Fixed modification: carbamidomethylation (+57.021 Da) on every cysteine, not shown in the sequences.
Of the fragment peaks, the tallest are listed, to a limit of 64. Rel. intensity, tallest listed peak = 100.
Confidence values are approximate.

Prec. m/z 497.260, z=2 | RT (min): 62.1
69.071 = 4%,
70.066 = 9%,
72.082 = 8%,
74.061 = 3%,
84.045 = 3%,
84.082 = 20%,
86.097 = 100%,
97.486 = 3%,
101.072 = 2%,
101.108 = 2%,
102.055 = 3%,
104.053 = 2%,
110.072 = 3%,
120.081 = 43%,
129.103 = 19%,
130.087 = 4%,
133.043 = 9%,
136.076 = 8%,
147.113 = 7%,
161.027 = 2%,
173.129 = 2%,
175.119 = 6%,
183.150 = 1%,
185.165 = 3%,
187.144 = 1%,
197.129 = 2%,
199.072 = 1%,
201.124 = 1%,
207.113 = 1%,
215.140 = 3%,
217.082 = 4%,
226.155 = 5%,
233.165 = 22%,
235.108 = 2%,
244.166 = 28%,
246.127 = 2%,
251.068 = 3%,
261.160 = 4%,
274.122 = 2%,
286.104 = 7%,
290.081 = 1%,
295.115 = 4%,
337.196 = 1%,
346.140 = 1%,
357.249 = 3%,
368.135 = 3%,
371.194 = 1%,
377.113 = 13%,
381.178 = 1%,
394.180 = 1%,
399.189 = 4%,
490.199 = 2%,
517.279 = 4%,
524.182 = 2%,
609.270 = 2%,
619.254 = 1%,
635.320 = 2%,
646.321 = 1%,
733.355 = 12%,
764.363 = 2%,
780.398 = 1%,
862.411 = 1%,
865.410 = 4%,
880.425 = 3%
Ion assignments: 70.066: imm P | 84.045: imm E-H2O | 84.082: imm K-NH3 | 86.097: imm L/I | 101.108: imm K | 102.055: imm E | 120.081: imm F | 129.103: y1-H2O | 130.087: y1-NH3 | 133.043: imm C(cam) | 147.113: y1 | 199.072: internal SE-H2O | 207.113: internal FS-CO | 217.082: internal SE | 226.155: y2-H2O | 233.165: a2 | 235.108: internal FS | 244.166: y2 | 246.127: internal CL-CO | 261.160: b2 | 274.122: internal CL | 290.081: internal EC | 357.249: y3 | 377.113: internal SEC | 490.199: internal SECL | 517.279: y4 | 524.182: internal FSEC | 619.254: b5-H2O | 646.321: y5 | 733.355: y6 | 862.411: y7-H2O | 880.425: y7
Top candidate: IFSECLPK
Probability correct: 99%
Molecular formula: C45H72N10O13S; Monoisotopic mass: 992.5001 Da; Matched intensity: 78%; Cleavages seen: 7 of 7; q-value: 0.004; Specificity: one end was not made by the enzyme; Residues the ladder does not order: none

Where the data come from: The digestion used trypsin. Acquired on Q Exactive with HCD.